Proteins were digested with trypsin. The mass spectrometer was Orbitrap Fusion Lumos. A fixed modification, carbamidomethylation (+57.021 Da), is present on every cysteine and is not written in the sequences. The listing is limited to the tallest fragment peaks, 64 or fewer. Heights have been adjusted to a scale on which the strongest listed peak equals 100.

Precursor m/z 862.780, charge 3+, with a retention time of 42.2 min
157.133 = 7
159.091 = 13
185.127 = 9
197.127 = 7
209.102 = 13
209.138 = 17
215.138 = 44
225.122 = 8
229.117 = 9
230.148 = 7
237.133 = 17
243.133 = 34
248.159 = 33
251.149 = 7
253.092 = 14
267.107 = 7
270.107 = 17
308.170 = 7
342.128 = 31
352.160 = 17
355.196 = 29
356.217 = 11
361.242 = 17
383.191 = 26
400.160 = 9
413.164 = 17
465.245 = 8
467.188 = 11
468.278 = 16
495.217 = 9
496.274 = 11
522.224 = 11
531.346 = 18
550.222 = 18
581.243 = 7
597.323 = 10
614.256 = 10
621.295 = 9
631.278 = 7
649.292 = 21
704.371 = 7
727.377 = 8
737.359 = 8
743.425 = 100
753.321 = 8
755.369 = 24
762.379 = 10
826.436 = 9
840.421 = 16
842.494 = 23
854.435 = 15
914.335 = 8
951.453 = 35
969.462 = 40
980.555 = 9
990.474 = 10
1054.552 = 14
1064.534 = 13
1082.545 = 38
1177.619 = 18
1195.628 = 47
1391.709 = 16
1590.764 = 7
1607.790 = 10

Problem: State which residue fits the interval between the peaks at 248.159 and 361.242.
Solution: Between the peaks lies a gap of 113.083, matching leucine or isoleucine (L/I), for which the residue mass is 113.084.

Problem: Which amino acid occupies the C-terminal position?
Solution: Lysine (K)

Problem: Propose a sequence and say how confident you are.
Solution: ELLFDHVDILPEN(deam)AHVPDGLLTK [90%]

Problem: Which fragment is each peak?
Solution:
m/z 197.127: internal-VP
m/z 209.102: internal-AH
m/z 209.138: internal-HV-CO
m/z 215.138: a2
m/z 225.122: b2-H2O
m/z 229.117: internal-DI
m/z 230.148: y2-H2O
m/z 237.133: internal-HV
m/z 243.133: b2
m/z 248.159: y2
m/z 253.092: internal-DH
m/z 270.107: internal-PDG
m/z 308.170: internal-AHV
m/z 342.128: internal-PEN(deam)
m/z 352.160: internal-DHV
m/z 356.217: b3
m/z 361.242: y3
m/z 383.191: internal-PDGL
m/z 400.160: internal-FDH
m/z 413.164: internal-PEN(deam)A
m/z 465.245: internal-HVDI
m/z 467.188: internal-DHVD
m/z 496.274: internal-PDGLL
m/z 531.346: y5
m/z 550.222: internal-PEN(deam)AH
m/z 597.323: internal-PDGLLT
m/z 649.292: internal-PEN(deam)AHV
m/z 727.377: a6
m/z 737.359: b6-H2O
m/z 743.425: y7
m/z 755.369: b6
m/z 826.436: a7
m/z 842.494: y8
m/z 854.435: b7
m/z 951.453: b8-H2O
m/z 969.462: b8
m/z 1054.552: a9
m/z 1064.534: b9-H2O
m/z 1082.545: b9
m/z 1177.619: b10-H2O
m/z 1195.628: b10
m/z 1391.709: y13
m/z 1590.764: b14-NH3
m/z 1607.790: b14

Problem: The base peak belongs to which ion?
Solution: m/z: 743.425 | Ion: y7 | Description: the last 7 residues (PDGLLTK), charge 1+